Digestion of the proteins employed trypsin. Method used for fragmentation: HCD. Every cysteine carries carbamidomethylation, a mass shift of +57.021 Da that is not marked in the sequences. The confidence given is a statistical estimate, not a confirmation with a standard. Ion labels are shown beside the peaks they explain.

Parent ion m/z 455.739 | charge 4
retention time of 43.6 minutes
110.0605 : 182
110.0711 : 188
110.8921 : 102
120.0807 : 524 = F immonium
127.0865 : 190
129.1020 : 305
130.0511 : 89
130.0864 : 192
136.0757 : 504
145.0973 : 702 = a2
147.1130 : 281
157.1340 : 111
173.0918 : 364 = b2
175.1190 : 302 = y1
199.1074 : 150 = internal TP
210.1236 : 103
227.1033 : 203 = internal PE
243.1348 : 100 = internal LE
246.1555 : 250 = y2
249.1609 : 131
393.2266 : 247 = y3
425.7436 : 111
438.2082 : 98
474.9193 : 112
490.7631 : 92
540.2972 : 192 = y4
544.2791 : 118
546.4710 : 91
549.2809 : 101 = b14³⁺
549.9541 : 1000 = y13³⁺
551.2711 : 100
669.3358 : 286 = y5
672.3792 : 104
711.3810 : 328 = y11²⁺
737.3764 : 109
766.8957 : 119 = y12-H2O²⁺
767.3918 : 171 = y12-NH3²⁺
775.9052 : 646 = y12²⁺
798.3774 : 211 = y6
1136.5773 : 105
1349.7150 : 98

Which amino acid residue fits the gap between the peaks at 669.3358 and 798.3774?
Measured gap 129.0416 versus residue mass 129.0426: a match to glutamate (E).

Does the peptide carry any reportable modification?
Negative.

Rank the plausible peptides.
ATPEERPKLEEFFAR (0.99)